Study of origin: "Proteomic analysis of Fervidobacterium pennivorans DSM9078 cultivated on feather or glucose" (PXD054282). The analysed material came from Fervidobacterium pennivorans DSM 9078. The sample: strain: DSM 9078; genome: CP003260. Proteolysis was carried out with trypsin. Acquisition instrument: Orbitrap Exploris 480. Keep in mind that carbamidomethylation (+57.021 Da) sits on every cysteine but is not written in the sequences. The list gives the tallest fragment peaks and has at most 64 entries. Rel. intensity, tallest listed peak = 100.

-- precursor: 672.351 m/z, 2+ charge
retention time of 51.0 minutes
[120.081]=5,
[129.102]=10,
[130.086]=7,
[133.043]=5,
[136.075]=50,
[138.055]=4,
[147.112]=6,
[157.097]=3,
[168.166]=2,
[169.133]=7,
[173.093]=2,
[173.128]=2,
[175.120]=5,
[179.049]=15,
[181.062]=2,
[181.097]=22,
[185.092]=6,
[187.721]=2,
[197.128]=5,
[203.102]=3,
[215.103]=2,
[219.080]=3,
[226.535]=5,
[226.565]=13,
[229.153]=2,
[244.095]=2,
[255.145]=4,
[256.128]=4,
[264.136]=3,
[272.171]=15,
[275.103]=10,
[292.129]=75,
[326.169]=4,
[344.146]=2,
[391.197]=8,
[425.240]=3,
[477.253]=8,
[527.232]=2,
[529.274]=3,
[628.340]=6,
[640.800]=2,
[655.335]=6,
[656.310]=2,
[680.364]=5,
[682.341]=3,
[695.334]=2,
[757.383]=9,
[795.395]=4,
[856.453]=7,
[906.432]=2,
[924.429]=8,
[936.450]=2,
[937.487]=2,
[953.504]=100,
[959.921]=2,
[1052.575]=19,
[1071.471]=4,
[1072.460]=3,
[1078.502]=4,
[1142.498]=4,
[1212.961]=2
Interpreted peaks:
- imm(Y), 136.08
- int(VP-CO), 169.13
- y1, 175.12
- int(VP), 197.13
- y2-NH3, 255.15
- a2, 264.14
- y2, 272.17
- b2-NH3, 275.10
- b2, 292.13
- int(PVE), 326.17
- b3, 391.20
- int(VPVE), 425.24
- y8++, 477.25
- y4, 529.27
- y5, 628.34
- int(PVEVQE), 682.34
- y6, 757.38
- y7, 856.45
- y8, 953.50
- y9, 1052.58
Call: YQVPVEVQEPR 99%
Elemental formula: C60H94N16O19; Calculated monoisotopic mass: 1342.6881 Da; Matched intensity: 65%; Bond coverage: 8 of 10; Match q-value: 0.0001; Taxon: Fervidobacterium pennivorans; Observed mass: 1342.687 Da; Termini: one end was not made by the enzyme; Stretches of unproven order: Y1-Q2, Q8-E9